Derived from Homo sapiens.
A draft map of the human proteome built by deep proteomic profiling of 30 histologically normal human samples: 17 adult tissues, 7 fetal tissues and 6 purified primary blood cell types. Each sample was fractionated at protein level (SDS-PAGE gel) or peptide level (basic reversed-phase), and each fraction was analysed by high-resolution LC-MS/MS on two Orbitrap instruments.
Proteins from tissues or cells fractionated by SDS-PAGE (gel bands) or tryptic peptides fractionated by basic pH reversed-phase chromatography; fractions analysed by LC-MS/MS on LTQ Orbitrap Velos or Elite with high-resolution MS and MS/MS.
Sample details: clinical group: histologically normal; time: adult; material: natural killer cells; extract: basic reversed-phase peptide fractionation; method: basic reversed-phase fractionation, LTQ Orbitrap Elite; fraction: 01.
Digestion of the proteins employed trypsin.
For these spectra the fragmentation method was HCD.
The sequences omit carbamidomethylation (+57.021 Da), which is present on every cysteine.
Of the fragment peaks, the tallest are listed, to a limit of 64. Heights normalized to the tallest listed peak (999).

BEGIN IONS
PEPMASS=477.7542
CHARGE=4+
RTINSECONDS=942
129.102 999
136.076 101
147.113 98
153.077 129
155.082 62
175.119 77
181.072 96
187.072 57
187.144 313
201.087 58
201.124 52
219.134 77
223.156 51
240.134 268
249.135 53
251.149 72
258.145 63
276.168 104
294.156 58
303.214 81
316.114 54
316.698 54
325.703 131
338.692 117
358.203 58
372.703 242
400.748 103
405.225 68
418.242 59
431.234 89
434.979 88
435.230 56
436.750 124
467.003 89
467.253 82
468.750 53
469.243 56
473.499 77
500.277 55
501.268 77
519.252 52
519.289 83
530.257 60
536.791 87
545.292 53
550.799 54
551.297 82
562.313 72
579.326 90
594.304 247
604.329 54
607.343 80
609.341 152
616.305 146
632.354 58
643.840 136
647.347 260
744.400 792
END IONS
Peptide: (carb)-HLKAEVDAEKPGATDRK [confident, 99%]
Modifications: carbamylation on the N-terminus; Calculated monoisotopic mass: 1906.9861 Da; Error: +0.8 ppm; Intensity explained: 53%; Protein: Rho guanine nucleotide exchange factor 1 (ARHGEF1, Q92888); Protein's organism: Homo sapiens
Matched peaks: y1-H2O+ 129.102 | y1+ 147.113 | a1+ 153.077 | b1+ 181.072 | b2+ 294.156 | y2+ 303.214 | int DAE 316.114 | y7++ 372.703 | b3-NH3+ 405.225 | y3+ 418.242 | y8++ 436.750 | p-NH3++++ 473.499 | y9++ 501.268 | y4+ 519.289 | y10++ 536.791 | y11++ 594.304 | y12++ 643.840 | y6+ 647.347 | y7+ 744.400